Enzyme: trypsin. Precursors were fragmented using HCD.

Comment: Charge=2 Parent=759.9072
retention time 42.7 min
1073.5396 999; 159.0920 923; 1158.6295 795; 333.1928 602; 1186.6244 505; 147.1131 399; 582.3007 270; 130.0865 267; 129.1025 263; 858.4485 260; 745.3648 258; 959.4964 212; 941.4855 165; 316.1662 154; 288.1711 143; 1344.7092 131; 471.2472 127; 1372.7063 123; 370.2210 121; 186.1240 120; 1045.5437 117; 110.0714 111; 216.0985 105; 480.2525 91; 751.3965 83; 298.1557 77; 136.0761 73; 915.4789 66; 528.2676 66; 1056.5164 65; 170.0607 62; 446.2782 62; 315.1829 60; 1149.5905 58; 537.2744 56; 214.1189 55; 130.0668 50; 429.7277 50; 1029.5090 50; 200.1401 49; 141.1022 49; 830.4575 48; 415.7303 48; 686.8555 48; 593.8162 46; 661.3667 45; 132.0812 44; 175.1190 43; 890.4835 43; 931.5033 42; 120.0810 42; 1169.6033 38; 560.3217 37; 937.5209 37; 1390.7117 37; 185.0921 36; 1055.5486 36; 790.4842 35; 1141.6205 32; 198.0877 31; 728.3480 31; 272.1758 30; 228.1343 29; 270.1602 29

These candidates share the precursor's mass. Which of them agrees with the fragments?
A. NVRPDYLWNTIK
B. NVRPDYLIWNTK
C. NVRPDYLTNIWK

Which one? C, NVRPDYLTNIWK.

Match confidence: confident
Assignments: y1-H2O at 129.1025, y1-NH3 at 130.0865, Y immonium at 136.0761, y1 at 147.1131, W immonium at 159.0920, a2 at 186.1240, int TN-H2O at 198.0877, int NI-CO at 200.1401, b2 at 214.1189, int TN at 216.0985, int NI at 228.1343, y2-H2O at 315.1829, y2-NH3 at 316.1662, y2 at 333.1928, b3 at 370.2210, b7++ at 429.7277, y3 at 446.2782, b8-H2O++ at 471.2472, b8++ at 480.2525, b9-H2O++ at 528.2676, b9++ at 537.2744, y4 at 560.3217, b5 at 582.3007, b10++ at 593.8162, y5 at 661.3667, b11++ at 686.8555, b6 at 745.3648, precursor-NH3++ at 751.3965, a7 at 830.4575, b7 at 858.4485, a8 at 931.5033, y7 at 937.5209, b8-H2O at 941.4855, b8 at 959.4964, a9 at 1045.5437, b9-NH3 at 1056.5164, b9 at 1073.5396, y9 at 1149.5905, a10 at 1158.6295, b10-NH3 at 1169.6033, b10 at 1186.6244, a11 at 1344.7092, b11 at 1372.7063